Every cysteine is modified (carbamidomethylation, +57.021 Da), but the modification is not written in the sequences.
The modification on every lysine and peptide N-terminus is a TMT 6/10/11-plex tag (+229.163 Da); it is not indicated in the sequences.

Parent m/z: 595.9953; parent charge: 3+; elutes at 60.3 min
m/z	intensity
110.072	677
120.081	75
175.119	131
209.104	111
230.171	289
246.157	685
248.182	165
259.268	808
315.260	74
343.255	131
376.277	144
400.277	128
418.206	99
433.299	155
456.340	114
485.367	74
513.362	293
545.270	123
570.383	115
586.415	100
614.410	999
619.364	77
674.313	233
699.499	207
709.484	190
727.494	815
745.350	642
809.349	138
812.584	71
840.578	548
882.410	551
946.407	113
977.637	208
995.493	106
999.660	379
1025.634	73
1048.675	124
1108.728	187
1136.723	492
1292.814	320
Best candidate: LGLTIIHAETM[+15.9949]DAR - 99%
Modified residues: oxidation on M11
Formula: C74[13C]4H133N20[15N]O24S
Calculated mass: 1784.9658 Da
Share of listed intensity explained: 71%
Bonds covered: 10 of 13
Organism: Bacillus subtilis
Neutral mass: 1784.964 Da
Order not fixed by the main ion series: E9-D12
Ions assigned: 175.119: y1; 246.157: y2; 809.349: y7; 946.407: y8; 343.255: b1; 400.277: b2; 513.362: b3; 614.410: b4; 727.494: b5; 840.578: b6; 977.637: b7; 1048.675: b8; 545.270: y5-CH4SO; 674.313: y6-CH4SO; 745.350: y7-CH4SO; 882.410: y8-CH4SO; 995.493: y9-CH4SO; 709.484: b5-H2O; 315.260: a1; 485.367: a3; 586.415: a4; 699.499: a5; 812.584: a6; 209.104: HA internal; 110.072: immonium H; 230.171: tag ion

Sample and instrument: organism=Bacillus subtilis PY79. Experimental condition: strain: PY79; material: mature spores; extract: high pH reversed-phase peptide fraction; fraction: 5. Enzyme used for proteolysis: trypsin. Instrument of acquisition: Orbitrap Fusion.